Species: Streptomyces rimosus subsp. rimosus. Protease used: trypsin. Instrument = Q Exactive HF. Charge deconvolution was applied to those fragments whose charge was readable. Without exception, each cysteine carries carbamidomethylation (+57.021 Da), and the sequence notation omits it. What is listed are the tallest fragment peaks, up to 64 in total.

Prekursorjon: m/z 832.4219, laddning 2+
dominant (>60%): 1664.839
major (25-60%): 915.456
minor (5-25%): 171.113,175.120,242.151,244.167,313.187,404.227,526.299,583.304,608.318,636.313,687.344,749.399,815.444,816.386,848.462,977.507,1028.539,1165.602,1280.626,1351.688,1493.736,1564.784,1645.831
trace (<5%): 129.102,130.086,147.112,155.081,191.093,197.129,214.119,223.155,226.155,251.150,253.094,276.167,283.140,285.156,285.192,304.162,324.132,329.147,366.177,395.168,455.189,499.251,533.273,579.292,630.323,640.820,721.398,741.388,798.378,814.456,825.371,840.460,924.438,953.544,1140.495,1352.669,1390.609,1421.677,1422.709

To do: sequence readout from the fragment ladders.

The precursor m/z of 832.4219 at charge 2+ translates to a neutral mass of 1662.829 Da.

Reading the y ions from the C-terminus, with water plus a proton (19.018) as the start:
y1 175.120: +156.102 = R
y2 276.167: +101.047 = T
y(n) 404.227: +128.060 = a gap consistent with Q, or A + G
y(n) 533.273: +129.046 = E
y(n) 630.323: +97.050 = P
y(n) 687.344: +57.021 = G
y(n) 816.386: +129.042 = E
y(n) 915.456: +99.070 = V
y(n) 1028.539: +113.083 = L/I
y(n) 1165.602: +137.063 = H
y(n) 1280.626: +115.024 = D
y(n) 1422.709: +142.083 = a mass that would fit A + A
y(n) 1493.736: +71.027 = A
y(n) 1564.784: +71.048 = A
End of the y ladder to MH+: 99.05 = V

b ions, from the N-terminus, starting at a proton (1.007):
b2 171.113: +170.106 = a gap consistent with A + V, or G + L/I
b3 242.151: +71.038 = A
b4 313.187: +71.036 = A
b(n) 499.251: +186.064 = a gap consistent with W, or A + D, or E + G
b(n) 636.313: +137.062 = H
b(n) 749.399: +113.086 = L/I
b(n) 848.462: +99.063 = V
b(n) 977.507: +129.045 = E

The complement of y 1280.626 lies 71.03 from b 313.187: A

From these steps alone: VAAAADHLVEGPE[gap 128.060]TR. Leu and Ile weigh the same, so both are written L.

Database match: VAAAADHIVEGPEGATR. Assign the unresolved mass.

128.060: GA, 128.059 by calculation
Its calculated mass is 1662.833 Da, and the precursor gives 1662.829.

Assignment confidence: 99%
Annotated peaks:
175.120	y1 +R
276.167	y2 +T
404.227	y4 +GA
533.273	y5 +E
630.323	y6 +P
687.344	y7 +G
816.386	y8 +E
915.456	y9 +V
1028.539	y10 +I
1165.602	y11 +H
583.304	y11 2+
1280.626	y12 +D
640.820	y12 2+
1422.709	y14 +AA
1493.736	y15 +A
1564.784	y16 +A
171.113	b2 +VA
242.151	b3 +A
313.187	b4 +A
499.251	b6 +AD
636.313	b7 +H
749.399	b8 +I
848.462	b9 +V
977.507	b10 +E
798.378	y8-H2O
285.192	a4
608.318	a7
721.398	a8
155.081	internal GP
214.119	internal AAA
223.155	internal HI-CO
251.150	internal HI
253.094	internal DH
285.156	internal AAAA
324.132	internal ADH
329.147	internal AAAD
366.177	internal DHI
395.168	internal AADH